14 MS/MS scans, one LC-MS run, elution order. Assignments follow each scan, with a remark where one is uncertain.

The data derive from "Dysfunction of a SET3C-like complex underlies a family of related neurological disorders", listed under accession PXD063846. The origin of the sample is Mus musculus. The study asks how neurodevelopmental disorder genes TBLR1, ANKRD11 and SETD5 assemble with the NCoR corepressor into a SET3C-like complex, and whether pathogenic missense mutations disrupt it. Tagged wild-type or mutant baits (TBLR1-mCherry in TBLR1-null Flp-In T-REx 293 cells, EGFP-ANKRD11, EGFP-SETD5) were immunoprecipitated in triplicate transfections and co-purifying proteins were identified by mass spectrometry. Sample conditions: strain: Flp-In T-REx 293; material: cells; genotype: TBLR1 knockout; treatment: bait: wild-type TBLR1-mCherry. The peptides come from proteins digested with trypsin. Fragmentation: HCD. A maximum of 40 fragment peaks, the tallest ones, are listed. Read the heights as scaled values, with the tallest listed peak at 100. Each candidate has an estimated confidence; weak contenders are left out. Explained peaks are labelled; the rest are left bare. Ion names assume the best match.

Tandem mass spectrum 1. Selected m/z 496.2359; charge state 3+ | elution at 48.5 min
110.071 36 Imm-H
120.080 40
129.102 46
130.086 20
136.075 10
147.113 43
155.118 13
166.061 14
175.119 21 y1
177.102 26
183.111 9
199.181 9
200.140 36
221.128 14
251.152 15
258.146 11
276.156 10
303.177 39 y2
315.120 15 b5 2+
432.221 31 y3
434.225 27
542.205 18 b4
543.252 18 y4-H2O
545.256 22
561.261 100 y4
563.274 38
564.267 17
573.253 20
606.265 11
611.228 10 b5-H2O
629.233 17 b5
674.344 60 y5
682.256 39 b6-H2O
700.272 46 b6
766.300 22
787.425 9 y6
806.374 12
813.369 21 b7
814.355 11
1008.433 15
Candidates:
1. [+57.0215]-AM[+15.9949]HESALLEEQR	70%
Precursor neutral mass: 1485.686 Da

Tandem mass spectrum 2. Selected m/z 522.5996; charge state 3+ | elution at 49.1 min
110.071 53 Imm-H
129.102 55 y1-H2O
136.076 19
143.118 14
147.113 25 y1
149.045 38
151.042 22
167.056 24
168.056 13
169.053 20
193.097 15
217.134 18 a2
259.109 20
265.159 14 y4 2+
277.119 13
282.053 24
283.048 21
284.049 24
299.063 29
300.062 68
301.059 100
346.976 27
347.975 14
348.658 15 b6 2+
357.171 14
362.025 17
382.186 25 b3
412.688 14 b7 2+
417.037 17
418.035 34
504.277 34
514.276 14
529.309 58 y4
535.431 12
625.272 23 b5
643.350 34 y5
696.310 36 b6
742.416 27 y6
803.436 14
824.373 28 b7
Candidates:
1. [+26.0157]-AFHNEAQVNPERK	85%
Monoisotopic mass: 1564.7746 Da
From protein: T-complex protein 1 subunit alpha (Tcp1, P11983)
Precursor neutral mass: 1564.777 Da
Order taken from the database: A1-H3, N4-E5, P10-R12

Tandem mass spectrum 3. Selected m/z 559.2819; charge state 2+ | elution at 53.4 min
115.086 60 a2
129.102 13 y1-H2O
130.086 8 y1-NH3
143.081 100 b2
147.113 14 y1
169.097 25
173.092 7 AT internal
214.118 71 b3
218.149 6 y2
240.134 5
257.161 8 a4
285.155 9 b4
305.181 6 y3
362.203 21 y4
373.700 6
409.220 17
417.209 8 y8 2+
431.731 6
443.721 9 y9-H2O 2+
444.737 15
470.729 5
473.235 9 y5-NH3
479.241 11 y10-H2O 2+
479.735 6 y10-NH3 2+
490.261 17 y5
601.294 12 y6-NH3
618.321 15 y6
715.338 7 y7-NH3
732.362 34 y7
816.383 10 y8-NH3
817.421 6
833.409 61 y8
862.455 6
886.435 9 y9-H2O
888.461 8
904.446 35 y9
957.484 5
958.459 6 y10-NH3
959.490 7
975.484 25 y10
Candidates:
1. AAAATNQQGSAK	99%
Monoisotopic mass: 1116.5523 Da
From protein: F-box-like/WD repeat-containing protein TBL1XR1 (Tbl1xr1, Q8BHJ5)
Precursor neutral mass: 1116.549 Da
Peptide ends: one end was not made by the enzyme
Order taken from the database: none

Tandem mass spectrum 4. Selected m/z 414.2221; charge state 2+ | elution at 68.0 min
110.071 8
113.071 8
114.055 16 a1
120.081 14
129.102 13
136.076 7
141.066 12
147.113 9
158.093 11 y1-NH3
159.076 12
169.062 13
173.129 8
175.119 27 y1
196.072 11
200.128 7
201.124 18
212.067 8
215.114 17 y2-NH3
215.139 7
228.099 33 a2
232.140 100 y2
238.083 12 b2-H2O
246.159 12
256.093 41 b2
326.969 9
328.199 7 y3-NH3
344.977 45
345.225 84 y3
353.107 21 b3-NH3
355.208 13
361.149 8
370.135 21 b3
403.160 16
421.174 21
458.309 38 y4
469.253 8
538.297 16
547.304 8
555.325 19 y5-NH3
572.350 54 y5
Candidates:
1. [+26.0157]-DNNLLGR	85%
Monoisotopic mass: 826.4297 Da
Precursor neutral mass: 826.430 Da
Order taken from the database: D1-N2

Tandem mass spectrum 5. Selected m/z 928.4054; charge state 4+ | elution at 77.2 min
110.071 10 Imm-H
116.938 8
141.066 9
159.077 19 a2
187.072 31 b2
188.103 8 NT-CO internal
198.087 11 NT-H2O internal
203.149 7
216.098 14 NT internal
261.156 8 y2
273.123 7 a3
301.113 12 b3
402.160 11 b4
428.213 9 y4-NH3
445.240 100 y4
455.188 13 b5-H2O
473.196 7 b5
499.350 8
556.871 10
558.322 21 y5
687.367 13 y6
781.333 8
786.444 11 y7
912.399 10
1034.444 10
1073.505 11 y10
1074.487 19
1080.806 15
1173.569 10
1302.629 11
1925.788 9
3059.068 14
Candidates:
1. GENTANGEENGAHTIANNHTDMMEVDGDVEIPSNK	90%
Monoisotopic mass: 3709.5857 Da
From protein: F-box-like/WD repeat-containing protein TBL1XR1 (Tbl1xr1, Q8BHJ5)
Precursor neutral mass: 3709.592 Da
Peptide ends: one end was not made by the enzyme
Order taken from the database: G1-E2, N6-V25, D26-D28, P32-S33, N34-K35

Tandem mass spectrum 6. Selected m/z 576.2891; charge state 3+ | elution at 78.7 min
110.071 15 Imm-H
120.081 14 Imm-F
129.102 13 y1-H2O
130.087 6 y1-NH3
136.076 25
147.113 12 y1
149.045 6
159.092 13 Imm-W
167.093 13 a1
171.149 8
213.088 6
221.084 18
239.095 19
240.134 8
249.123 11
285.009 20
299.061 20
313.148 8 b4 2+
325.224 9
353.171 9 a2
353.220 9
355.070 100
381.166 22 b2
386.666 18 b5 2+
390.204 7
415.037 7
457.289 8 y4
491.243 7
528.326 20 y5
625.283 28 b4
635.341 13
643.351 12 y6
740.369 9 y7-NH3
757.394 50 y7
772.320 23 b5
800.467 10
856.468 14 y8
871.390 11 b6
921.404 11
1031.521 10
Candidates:
1. [+57.0215]-HWPFM[+15.9949]VVNDAGRPK	55%
2. H[+57.0215]WPFM[+15.9949]VVNDAGRPK	15%
Precursor neutral mass: 1725.845 Da

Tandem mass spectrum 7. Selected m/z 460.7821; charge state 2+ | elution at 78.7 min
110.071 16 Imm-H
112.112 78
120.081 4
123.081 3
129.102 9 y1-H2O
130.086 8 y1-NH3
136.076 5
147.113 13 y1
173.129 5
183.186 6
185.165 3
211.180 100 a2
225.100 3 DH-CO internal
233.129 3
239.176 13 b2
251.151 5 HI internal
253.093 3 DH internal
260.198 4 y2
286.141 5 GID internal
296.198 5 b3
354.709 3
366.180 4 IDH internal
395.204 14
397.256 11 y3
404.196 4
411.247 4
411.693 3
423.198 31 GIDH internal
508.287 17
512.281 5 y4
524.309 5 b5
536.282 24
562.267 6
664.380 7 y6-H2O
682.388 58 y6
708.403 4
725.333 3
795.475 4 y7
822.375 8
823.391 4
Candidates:
1. [+26.0157]-VIGIDHIK	80%
Precursor neutral mass: 919.550 Da

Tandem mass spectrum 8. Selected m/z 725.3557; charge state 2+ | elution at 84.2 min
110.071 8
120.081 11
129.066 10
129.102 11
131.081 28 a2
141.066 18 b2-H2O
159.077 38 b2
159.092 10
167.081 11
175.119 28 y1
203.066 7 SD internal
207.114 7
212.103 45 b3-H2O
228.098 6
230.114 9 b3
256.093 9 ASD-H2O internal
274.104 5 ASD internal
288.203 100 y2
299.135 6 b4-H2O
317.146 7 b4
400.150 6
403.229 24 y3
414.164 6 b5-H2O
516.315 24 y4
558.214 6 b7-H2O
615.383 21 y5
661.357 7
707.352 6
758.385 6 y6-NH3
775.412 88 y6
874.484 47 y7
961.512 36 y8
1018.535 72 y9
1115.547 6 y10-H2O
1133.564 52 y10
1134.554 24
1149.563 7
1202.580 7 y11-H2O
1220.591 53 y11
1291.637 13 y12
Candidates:
1. ASASDGSVC[+57.0215]VLDLR	99%
Monoisotopic mass: 1448.6929 Da
Precursor neutral mass: 1448.697 Da
Peptide ends: one end was not made by the enzyme
Order taken from the database: A1-S2

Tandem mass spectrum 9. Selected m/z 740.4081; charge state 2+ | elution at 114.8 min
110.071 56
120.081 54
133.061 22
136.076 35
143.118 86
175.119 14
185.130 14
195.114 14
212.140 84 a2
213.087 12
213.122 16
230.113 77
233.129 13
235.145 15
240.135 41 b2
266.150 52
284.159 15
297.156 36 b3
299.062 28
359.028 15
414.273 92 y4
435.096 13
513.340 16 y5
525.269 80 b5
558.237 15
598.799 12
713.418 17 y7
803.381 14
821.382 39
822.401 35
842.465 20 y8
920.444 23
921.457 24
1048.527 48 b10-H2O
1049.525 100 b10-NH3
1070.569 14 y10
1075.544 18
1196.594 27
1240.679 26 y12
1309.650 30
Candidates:
1. [+26.0157]-NVGLDIEAEVPAVK	85%
Monoisotopic mass: 1478.7981 Da
Precursor neutral mass: 1478.802 Da
Order taken from the database: N1-V2, A8-E9, P11-K14

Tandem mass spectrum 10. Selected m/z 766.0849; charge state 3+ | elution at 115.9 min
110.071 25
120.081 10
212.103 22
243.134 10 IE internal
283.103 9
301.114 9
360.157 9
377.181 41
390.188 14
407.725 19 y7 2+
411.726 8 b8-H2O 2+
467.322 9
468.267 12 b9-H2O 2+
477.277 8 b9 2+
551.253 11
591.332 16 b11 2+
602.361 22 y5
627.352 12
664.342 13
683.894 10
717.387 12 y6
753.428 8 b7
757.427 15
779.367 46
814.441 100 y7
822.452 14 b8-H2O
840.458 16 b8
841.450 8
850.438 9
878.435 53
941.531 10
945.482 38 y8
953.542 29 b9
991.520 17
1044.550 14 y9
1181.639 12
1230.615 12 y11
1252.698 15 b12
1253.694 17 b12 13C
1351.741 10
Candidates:
1. GRPIESLSLIDAVMPDVVQTR	99%
Monoisotopic mass: 2295.2257 Da
Precursor neutral mass: 2295.233 Da
Peptide ends: one end was not made by the enzyme
Order taken from the database: G1-L7, V17-R21

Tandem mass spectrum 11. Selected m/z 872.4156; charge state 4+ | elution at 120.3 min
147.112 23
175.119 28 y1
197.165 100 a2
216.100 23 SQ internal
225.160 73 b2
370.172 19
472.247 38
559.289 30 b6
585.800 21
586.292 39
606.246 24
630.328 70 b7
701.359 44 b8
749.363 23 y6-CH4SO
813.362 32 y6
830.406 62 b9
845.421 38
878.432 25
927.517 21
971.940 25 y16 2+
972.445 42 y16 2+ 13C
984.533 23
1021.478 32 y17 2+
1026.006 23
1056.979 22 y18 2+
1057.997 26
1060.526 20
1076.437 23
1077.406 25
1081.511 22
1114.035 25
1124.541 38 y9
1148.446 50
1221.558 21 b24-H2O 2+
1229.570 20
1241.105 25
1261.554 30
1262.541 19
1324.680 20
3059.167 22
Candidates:
1. [+26.0157]-VVYGGGAAEISC[+57.0215]ALAVSQEADKC[+57.0215]PTLEQYAM[+15.9949]R	40%
Precursor neutral mass: 3485.633 Da

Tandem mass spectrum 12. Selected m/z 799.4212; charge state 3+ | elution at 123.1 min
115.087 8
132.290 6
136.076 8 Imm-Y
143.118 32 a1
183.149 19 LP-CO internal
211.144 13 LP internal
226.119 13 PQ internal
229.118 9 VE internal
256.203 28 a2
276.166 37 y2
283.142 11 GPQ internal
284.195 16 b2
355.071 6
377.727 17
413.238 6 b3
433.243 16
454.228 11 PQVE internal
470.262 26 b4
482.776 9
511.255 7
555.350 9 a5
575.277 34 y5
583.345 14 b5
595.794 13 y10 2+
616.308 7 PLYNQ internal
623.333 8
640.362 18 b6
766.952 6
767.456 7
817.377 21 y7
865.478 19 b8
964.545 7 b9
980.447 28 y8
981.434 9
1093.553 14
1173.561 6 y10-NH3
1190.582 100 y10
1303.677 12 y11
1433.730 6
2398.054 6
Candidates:
1. [+57.0215]-ILEGLGPQVELPLYNQPSDTR	70%
Precursor neutral mass: 2395.242 Da

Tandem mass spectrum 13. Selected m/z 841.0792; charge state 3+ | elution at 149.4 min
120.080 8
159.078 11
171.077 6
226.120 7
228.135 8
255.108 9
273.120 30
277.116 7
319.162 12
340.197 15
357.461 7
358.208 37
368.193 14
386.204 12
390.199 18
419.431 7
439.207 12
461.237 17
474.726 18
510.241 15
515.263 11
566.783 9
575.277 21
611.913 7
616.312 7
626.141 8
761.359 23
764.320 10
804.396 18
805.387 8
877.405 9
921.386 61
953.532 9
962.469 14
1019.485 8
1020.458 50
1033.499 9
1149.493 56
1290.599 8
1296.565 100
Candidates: no peptide assigned
Precursor neutral mass: 2520.216 Da

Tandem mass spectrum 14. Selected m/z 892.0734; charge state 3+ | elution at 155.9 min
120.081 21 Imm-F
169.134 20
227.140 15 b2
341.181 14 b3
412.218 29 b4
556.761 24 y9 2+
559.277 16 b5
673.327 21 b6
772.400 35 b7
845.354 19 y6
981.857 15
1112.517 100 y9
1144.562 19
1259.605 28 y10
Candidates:
1. [+26.0157]-SLNAFNVGDDC[+57.0215]PVFPGLFEFC[+57.0215]SR	40%
Precursor neutral mass: 2673.198 Da